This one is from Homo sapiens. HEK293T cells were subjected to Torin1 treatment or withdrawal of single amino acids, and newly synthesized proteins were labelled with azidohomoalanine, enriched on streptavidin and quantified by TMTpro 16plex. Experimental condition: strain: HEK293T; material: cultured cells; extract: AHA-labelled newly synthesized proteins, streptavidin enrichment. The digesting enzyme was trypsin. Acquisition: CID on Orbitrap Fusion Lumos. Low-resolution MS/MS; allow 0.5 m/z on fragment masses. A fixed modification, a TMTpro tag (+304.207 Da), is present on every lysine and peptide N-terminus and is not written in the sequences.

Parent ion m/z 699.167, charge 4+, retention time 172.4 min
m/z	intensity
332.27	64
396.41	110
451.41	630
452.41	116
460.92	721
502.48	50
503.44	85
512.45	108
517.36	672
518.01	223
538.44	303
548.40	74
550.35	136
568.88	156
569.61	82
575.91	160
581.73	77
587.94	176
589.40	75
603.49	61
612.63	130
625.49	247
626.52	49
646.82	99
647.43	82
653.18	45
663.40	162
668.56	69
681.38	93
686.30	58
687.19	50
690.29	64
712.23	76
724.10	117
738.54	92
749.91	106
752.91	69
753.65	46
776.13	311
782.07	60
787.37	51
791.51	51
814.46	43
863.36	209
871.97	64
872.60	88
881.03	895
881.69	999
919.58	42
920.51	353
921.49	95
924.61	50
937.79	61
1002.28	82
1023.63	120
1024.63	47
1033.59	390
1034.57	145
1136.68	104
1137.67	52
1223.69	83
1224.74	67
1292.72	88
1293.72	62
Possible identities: {"MNLQEIPPLVYQLLVLSSK": "high"}
Mods: only the fixed ones | Formula: C117[13C]14H219N25[15N]4O34S | Cleavages seen: 9 of 18 | From protein: Fanconi anemia group I protein (FANCI, Q9NVI1) | Residues: 205-223 | Taxon: Homo sapiens
Peak labels:
332.27	64	unassigned
396.41	110	b4++
451.41	630	y1
452.41	116	y1 iso1
460.92	721	b5++
502.48	50	unassigned
503.44	85	unassigned
512.45	108	unassigned
517.36	672	b6++
518.01	223	unassigned
538.44	303	y2
548.40	74	unassigned
550.35	136	b2
568.88	156	unassigned
569.61	82	unassigned
575.91	160	unassigned
581.73	77	unassigned
587.94	176	unassigned
589.40	75	unassigned
603.49	61	unassigned
612.63	130	unassigned
625.49	247	y3
626.52	49	y3 iso1
646.82	99	unassigned
647.43	82	unassigned
653.18	45	unassigned
663.40	162	b3
668.56	69	unassigned
681.38	93	unassigned
686.30	58	unassigned
687.19	50	unassigned
690.29	64	unassigned
712.23	76	unassigned
724.10	117	unassigned
738.54	92	y4
749.91	106	unassigned
752.91	69	unassigned
753.65	46	unassigned
776.13	311	unassigned
782.07	60	unassigned
787.37	51	unassigned
791.51	51	b4
814.46	43	unassigned
863.36	209	unassigned
871.97	64	unassigned
872.60	88	unassigned
881.03	895	y13++
881.69	999	unassigned
919.58	42	unassigned
920.51	353	b5
921.49	95	b5 iso1
924.61	50	unassigned
937.79	61	y14++
1002.28	82	y15++
1023.63	120	unassigned
1024.63	47	unassigned
1033.59	390	b6
1034.57	145	b6 iso1
1136.68	104	unassigned
1137.67	52	unassigned
1223.69	83	unassigned
1224.74	67	unassigned
1292.72	88	unassigned
1293.72	62	unassigned